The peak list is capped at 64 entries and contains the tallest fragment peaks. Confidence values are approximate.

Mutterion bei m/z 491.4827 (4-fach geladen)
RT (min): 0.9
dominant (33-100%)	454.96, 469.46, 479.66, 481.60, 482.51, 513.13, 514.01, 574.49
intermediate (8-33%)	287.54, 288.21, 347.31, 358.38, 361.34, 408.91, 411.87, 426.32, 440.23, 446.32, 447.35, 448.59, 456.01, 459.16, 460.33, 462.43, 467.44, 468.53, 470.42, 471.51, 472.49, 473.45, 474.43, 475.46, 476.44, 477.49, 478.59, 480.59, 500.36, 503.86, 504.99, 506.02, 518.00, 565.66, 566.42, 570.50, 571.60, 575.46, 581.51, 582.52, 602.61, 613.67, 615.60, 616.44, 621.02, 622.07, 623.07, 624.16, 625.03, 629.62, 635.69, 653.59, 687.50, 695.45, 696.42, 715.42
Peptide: HIAHDFTDPLTW(ox)SHNR
Confidence: 75%
Fragment annotation: {"469.46": "b8^2", "513.13": "y4", "574.49": "b10^2", "695.45": "y11^2", "622.07": "y10^2", "518.00": "b9^2", "426.32": "y3", "625.03": "b11^2", "459.16": "b4", "715.42": "y5"}

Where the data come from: The study profiles the proteome of Salmonella enterica serovar Typhimurium cells infected with the giant phage SPN3US. It compares them with an uninfected culture at 20 minutes post infection. Each sample's gel lane was cut into six slices that were analysed separately. Proteolysis: trypsin. Tandem mass spectra were obtained on LTQ Orbitrap Velos. Fragment masses are of low resolution, good to about 0.5 m/z.